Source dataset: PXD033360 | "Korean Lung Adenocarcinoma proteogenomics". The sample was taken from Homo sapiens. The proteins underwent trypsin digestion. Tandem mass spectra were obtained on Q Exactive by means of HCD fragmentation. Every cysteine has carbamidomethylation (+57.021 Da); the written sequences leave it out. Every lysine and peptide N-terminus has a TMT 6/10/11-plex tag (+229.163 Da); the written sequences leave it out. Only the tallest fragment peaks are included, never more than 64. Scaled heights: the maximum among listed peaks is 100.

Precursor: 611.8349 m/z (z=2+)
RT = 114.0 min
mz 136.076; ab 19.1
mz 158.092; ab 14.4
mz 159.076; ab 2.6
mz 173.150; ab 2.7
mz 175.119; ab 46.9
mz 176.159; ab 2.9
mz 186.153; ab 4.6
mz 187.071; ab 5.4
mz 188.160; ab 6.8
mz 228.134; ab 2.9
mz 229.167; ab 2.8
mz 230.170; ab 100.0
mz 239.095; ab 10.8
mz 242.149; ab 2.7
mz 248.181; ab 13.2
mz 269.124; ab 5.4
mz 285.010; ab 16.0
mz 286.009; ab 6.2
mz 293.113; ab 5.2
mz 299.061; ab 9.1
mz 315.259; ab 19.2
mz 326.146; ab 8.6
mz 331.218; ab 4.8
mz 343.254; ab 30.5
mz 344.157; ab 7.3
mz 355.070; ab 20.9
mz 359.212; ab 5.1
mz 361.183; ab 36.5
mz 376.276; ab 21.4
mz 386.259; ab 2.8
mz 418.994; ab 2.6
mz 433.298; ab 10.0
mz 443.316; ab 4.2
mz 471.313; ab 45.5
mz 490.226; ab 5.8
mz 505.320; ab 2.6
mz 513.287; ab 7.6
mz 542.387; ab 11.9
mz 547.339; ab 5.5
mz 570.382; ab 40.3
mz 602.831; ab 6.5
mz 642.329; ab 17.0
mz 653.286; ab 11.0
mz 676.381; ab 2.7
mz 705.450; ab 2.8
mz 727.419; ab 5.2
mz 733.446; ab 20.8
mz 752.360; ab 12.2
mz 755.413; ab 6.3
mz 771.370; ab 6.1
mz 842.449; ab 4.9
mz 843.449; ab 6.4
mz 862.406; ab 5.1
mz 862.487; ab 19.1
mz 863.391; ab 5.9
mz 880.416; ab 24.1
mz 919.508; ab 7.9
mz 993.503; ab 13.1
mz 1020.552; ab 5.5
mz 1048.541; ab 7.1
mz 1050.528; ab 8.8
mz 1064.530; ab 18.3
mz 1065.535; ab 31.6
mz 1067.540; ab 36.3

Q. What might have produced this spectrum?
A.
  IQVYEGER | 0.99

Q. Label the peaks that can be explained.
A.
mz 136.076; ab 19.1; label immonium Y
mz 158.092; ab 14.4; label y1-NH3
mz 159.076; ab 2.6; label EG-CO internal
mz 173.150; ab 2.7; label ?
mz 175.119; ab 46.9; label y1
mz 176.159; ab 2.9; label ?
mz 186.153; ab 4.6; label ?
mz 187.071; ab 5.4; label EG internal
mz 188.160; ab 6.8; label ?
mz 228.134; ab 2.9; label QV internal
mz 229.167; ab 2.8; label ?
mz 230.170; ab 100.0; label cleaved tag
mz 239.095; ab 10.8; label ?
mz 242.149; ab 2.7; label ?
mz 248.181; ab 13.2; label ?
mz 269.124; ab 5.4; label ?
mz 285.010; ab 16.0; label ?
mz 286.009; ab 6.2; label ?
mz 293.113; ab 5.2; label YE internal
mz 299.061; ab 9.1; label ?
mz 315.259; ab 19.2; label a1
mz 326.146; ab 8.6; label ?
mz 331.218; ab 4.8; label ?
mz 343.254; ab 30.5; label b1
mz 344.157; ab 7.3; label y3-NH3
mz 355.070; ab 20.9; label ?
mz 359.212; ab 5.1; label ?
mz 361.183; ab 36.5; label y3
mz 376.276; ab 21.4; label ?
mz 386.259; ab 2.8; label ?
mz 418.994; ab 2.6; label ?
mz 433.298; ab 10.0; label ?
mz 443.316; ab 4.2; label a2
mz 471.313; ab 45.5; label b2
mz 490.226; ab 5.8; label y4
mz 505.320; ab 2.6; label ?
mz 513.287; ab 7.6; label ?
mz 542.387; ab 11.9; label a3
mz 547.339; ab 5.5; label ?
mz 570.382; ab 40.3; label b3
mz 602.831; ab 6.5; label precursor-H2O++
mz 642.329; ab 17.0; label ?
mz 653.286; ab 11.0; label y5
mz 676.381; ab 2.7; label ?
mz 705.450; ab 2.8; label a4
mz 727.419; ab 5.2; label ?
mz 733.446; ab 20.8; label b4
mz 752.360; ab 12.2; label y6
mz 755.413; ab 6.3; label ?
mz 771.370; ab 6.1; label ?
mz 842.449; ab 4.9; label ?
mz 843.449; ab 6.4; label ?
mz 862.406; ab 5.1; label y7-H2O
mz 862.487; ab 19.1; label b5
mz 863.391; ab 5.9; label y7-NH3
mz 880.416; ab 24.1; label y7
mz 919.508; ab 7.9; label b6
mz 993.503; ab 13.1; label ?
mz 1020.552; ab 5.5; label ?
mz 1048.541; ab 7.1; label ?
mz 1050.528; ab 8.8; label ?
mz 1064.530; ab 18.3; label ?
mz 1065.535; ab 31.6; label ?
mz 1067.540; ab 36.3; label ?